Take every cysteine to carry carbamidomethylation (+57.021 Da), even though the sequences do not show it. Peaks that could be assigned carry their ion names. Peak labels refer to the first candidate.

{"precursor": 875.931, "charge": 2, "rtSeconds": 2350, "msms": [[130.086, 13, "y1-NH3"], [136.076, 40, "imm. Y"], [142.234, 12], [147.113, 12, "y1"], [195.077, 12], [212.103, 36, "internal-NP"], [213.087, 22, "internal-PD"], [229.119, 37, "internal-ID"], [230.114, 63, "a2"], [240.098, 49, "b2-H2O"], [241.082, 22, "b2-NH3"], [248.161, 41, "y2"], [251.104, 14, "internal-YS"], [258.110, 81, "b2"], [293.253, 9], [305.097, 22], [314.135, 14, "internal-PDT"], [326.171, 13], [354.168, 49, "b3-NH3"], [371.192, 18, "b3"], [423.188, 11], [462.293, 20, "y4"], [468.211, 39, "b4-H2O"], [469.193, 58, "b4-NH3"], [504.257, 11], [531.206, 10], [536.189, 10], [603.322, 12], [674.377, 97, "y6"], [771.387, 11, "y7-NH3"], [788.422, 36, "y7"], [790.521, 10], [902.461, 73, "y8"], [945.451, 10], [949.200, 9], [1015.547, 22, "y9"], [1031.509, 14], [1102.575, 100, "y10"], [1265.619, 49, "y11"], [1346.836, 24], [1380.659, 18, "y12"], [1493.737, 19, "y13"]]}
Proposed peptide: QEIDYSLNNPDTLTK (prob. 99%)
Monoisotopic mass: 1749.8421 Da; Cleavages seen: 11 of 14; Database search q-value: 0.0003; Protein: Curved DNA-binding protein (SMACR_01860, A0A8S8ZYR5); Protein's organism: Sordaria macrospora; Order not shown by the fragments: Q1-E2, P10-D11, T12-L13

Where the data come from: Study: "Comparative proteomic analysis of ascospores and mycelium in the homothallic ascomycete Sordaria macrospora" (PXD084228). The sample was sourced from Sordaria macrospora. Sample conditions: genotype: wild type; medium: SWG medium. Digestion protease: trypsin. Mass spectrometer: Q Exactive HF. Fragmentation method: HCD.